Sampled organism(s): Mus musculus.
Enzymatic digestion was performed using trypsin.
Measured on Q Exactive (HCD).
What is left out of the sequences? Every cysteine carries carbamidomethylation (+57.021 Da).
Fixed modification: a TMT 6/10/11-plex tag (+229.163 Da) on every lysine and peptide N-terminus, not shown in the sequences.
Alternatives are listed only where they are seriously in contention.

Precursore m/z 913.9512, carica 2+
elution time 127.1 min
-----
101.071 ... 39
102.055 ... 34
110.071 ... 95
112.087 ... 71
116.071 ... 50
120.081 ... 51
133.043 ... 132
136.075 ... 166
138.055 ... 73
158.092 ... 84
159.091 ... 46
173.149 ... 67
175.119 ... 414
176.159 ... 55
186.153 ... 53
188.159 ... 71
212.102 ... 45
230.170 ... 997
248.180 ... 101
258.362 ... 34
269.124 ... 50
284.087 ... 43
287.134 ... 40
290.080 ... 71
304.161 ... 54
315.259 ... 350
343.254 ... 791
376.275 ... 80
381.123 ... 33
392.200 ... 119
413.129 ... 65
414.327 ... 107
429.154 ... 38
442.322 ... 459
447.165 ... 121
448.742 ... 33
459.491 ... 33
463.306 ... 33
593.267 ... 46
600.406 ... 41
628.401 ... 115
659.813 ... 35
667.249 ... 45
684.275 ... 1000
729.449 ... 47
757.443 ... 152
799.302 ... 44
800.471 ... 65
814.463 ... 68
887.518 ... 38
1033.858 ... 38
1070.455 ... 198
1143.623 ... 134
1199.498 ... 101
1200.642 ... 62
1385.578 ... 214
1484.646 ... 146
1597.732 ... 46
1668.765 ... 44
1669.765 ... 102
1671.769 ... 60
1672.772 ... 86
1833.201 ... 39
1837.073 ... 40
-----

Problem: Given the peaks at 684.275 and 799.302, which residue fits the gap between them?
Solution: The residue matching the gap of 115.027 is aspartate (D), residue mass 115.027.

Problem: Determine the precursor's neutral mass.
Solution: The expression (m/z − 1.00728) × 2 evaluates to 1825.888 Da.

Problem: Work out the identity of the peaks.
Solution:
ion	m/z
y1 +R	175.119
y2 +E	304.161
y5 +GYC	684.275
y6 +D	799.302
y9 +GTL	1070.455
y10 +E	1199.498
y11 +W	1385.578
y12 +V	1484.646
b1 +L	343.254
b2 +V	442.322
b3 +W	628.401
b4 +E	757.443
b5 +G	814.463
b8 +TLD	1143.623
b9 +G	1200.642
y1-NH3	158.092
y2-NH3	287.134
y3-NH3	447.165
y5-NH3	667.249
a1	315.259
a2	414.327
a3	600.406
a4	729.449
int. CE	290.080
int. GYC	381.123
imm. E	102.055
imm. R-NH3	112.087
imm. C(cam)	133.043
imm. Y	136.075
imm. W	159.091
cleaved tag	230.170

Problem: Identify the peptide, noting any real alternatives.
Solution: LVWEGTLDGYCER
Confidence in the match: 0.99

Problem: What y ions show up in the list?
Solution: y1, y2, y5, y6, y9, y10, y11 and y12.

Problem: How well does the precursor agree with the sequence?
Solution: Since the calculated m/z is 913.9509, the error works out to +0.4 ppm.